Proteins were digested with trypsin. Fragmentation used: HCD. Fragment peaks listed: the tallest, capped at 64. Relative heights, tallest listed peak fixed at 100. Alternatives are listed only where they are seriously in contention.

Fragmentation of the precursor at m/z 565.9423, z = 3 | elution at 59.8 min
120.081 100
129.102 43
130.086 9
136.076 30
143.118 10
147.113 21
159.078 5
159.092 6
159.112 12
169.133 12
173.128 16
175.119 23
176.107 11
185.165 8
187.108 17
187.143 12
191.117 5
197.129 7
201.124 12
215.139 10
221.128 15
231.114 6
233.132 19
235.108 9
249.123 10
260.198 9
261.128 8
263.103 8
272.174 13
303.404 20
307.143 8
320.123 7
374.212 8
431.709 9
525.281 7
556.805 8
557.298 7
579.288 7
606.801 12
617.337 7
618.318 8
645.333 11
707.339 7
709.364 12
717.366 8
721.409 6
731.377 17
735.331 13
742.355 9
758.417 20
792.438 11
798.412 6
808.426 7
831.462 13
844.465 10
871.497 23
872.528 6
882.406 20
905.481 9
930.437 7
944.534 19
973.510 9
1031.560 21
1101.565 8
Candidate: FDGFQQELNANEKR
Match probability: 99%
Could also be: none
Elemental formula: C73H110N22O25; Backbone bonds with an ion: 8 of 13; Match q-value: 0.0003; Order not shown by the fragments: F1-D2, F4-Q5, A10-K13
Assigned peaks: {"imm(F)": 120.081, "y1": 175.119, "a2": 235.108, "b2": 263.103, "b3": 320.123, "y10-NH3^2": 606.801, "y5": 617.337, "y12^2": 717.366, "y6": 731.377, "y7": 844.465, "y8": 973.510, "y9": 1101.565}